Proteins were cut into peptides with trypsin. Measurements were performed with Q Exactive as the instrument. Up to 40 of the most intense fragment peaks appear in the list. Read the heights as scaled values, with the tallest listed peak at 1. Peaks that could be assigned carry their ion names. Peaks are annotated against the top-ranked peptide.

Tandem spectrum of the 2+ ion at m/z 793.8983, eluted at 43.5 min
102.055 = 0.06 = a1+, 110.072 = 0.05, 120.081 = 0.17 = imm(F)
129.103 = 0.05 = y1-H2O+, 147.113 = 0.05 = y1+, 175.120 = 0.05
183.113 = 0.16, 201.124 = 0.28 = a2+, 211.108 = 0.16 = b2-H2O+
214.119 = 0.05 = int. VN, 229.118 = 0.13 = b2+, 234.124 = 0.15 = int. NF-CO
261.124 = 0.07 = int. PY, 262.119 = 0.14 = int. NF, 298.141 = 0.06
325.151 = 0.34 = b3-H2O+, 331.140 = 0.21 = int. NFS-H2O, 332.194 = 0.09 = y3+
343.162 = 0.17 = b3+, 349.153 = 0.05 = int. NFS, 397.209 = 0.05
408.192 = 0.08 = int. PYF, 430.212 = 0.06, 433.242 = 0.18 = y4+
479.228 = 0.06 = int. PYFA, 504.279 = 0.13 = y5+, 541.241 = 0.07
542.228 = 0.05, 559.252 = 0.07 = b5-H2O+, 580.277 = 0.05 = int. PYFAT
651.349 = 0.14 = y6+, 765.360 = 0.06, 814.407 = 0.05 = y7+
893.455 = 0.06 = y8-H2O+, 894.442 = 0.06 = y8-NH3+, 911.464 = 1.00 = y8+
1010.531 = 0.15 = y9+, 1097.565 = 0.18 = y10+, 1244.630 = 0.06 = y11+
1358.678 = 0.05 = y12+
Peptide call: EVNFSVPYFATGQK
Est. probability: 99%
Other contenders: none
Modifications: none
Theoretical neutral mass: 1585.7777 Da
Precursor error: +2.8 ppm
Bonds covered: 11 of 13
Order not shown by the fragments: E1-V2, G12-Q13